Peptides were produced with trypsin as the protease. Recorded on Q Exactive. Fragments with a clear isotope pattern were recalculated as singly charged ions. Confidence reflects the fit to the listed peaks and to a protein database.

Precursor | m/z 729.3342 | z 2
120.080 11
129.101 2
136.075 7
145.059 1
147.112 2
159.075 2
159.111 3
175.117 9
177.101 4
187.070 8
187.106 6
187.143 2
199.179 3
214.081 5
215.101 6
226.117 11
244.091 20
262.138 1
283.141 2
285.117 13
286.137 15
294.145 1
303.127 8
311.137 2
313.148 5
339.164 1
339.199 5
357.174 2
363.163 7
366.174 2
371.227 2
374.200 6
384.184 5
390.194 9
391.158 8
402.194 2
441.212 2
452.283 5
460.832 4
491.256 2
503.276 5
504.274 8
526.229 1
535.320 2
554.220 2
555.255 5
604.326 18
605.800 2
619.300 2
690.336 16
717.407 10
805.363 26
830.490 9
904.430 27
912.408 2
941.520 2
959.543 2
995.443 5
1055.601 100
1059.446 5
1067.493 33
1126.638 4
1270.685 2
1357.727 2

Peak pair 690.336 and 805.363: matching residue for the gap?
The spacing comes out at 115.027. That corresponds to aspartate (D), residue mass 115.027.

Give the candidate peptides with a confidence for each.
- DAGFYVDADLTDR (very strong, 99%)

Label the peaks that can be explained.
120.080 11 immonium F
129.101 2 ?
136.075 7 immonium Y
145.059 1 ?
147.112 2 ?
159.075 2 a2
159.111 3 ?
175.117 9 y1
177.101 4 ?
187.070 8 b2
187.106 6 ?
187.143 2 ?
199.179 3 ?
214.081 5 ?
215.101 6 ?
226.117 11 ?
244.091 20 b3
262.138 1 ?
283.141 2 ?
285.117 13 ?
286.137 15 int VDA
294.145 1 ?
303.127 8 ?
311.137 2 ?
313.148 5 ?
339.164 1 ?
339.199 5 ?
357.174 2 ?
363.163 7 a4
366.174 2 ?
371.227 2 ?
374.200 6 ?
384.184 5 ?
390.194 9 ?
391.158 8 b4
402.194 2 ?
441.212 2 ?
452.283 5 ?
460.832 4 ?
491.256 2 ?
503.276 5 ?
504.274 8 y4
526.229 1 a5
535.320 2 ?
554.220 2 b5
555.255 5 ?
604.326 18 ?
605.800 2 ?
619.300 2 y5
690.336 16 y6
717.407 10 ?
805.363 26 y7
830.490 9 ?
904.430 27 y8
912.408 2 ?
941.520 2 ?
959.543 2 ?
995.443 5 ?
1055.601 100 ?
1059.446 5 ?
1067.493 33 y9
1126.638 4 ?
1270.685 2 ?
1357.727 2 ?

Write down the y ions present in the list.
y1, y4, y5, y6, y7, y8 and y9.

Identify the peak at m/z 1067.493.
That peak, m/z 1067.493, is y9: the last 9 residues (YVDADLTDR), charge 1+.